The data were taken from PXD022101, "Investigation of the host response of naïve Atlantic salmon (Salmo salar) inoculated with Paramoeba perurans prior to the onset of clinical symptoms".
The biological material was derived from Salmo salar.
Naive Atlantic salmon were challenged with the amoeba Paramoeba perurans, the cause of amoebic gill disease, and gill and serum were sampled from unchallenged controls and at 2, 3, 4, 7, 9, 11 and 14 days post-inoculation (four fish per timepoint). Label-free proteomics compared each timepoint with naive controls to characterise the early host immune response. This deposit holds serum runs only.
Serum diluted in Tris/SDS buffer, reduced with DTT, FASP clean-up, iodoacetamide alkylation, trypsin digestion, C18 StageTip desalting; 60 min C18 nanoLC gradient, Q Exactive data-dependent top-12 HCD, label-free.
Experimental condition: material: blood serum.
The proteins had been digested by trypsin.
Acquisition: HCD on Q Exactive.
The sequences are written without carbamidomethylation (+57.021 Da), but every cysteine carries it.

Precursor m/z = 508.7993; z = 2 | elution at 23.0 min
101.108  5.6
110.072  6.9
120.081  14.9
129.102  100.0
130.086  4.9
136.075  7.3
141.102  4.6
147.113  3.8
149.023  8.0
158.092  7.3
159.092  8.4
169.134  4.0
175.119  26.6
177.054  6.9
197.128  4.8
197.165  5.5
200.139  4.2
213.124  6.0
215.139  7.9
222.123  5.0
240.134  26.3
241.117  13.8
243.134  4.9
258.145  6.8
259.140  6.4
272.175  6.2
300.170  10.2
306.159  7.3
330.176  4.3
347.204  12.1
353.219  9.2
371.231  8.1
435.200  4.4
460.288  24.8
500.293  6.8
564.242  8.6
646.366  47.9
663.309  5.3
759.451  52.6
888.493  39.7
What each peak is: y1+ = 175.12, y3+ = 347.20, y4+ = 460.29, y5+ = 646.37, y6+ = 759.45, y7+ = 888.49, b2+ = 258.15, b3+ = 371.23, y1-NH3+ = 158.09, y2-NH3+ = 259.14, y3-NH3+ = 330.18, b2-H2O+ = 240.13, b2-NH3+ = 241.12, b3-H2O+ = 353.22, a1+ = 101.11, int EI-CO = 215.14, int EI = 243.13, int IW-CO = 272.18, int IW = 300.17, immonium W = 159.09
Top candidate: KEIWLATR [99%]
PTMs: none
Elemental formula: C47H77N13O12
Monoisotopic mass: 1015.5815 Da
Bonds covered: 6 of 7
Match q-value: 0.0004
Species: Salmo salar
Observed mass: 1015.584 Da
Order not shown by the fragments: A6-T7